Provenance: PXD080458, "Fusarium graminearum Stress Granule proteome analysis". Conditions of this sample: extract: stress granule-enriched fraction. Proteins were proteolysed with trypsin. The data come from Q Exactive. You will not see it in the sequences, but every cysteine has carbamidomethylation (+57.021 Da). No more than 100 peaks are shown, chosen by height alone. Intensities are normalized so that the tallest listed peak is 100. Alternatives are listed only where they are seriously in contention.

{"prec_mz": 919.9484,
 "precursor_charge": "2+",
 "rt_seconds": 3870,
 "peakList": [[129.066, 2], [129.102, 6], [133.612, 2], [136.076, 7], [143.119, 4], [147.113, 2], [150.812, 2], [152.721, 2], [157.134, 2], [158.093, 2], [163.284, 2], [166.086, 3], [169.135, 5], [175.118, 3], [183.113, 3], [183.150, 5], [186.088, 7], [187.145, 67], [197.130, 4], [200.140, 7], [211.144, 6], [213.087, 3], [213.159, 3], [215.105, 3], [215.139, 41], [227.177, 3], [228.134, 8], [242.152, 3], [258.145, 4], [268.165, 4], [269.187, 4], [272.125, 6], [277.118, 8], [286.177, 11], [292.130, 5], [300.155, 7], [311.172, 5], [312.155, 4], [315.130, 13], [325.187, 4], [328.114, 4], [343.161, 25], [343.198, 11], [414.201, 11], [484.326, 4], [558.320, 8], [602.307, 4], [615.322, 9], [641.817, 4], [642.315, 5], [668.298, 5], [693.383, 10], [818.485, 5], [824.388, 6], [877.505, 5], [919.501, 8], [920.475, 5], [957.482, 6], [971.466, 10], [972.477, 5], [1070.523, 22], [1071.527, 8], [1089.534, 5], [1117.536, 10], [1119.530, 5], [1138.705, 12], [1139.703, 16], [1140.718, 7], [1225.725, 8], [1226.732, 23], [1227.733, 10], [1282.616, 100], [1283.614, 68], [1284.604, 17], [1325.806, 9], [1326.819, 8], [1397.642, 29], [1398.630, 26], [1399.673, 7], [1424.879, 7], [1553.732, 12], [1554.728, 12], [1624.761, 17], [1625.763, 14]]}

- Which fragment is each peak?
  166.086 y1
668.298 y5
824.388 y6
971.466 y7
1070.523 y8
1282.616 y10
641.817 y10++
1397.642 y11
1553.732 y13
1624.761 y14
215.139 b2
286.177 b3
343.198 b4
277.118 y2-H2O
197.130 b2-H2O
268.165 b3-H2O
325.187 b4-H2O
187.145 a2
129.066 int(AG)
213.087 int(DP)
215.105 int(VD)
228.134 int(AGV)
242.152 int(IAG)
272.125 int(GVD)
312.155 int(VDP)
328.114 int(DPD)
343.161 int(AGVD)
642.315 y10++ 13C
972.477 y7 13C
1071.527 y8 13C
1283.614 y10 13C
1554.728 y13 13C
1625.763 y14 13C

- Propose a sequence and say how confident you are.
  TIAGVDPDVFRPEFEF, secure
Looks chimeric with: NAEVVVSPPALYLPLVR (2+, m/z 919.03): y1 175.118, b2 186.088, b3 315.130, b4 414.201, y4 484.326, y10 1138.705, y11 1225.725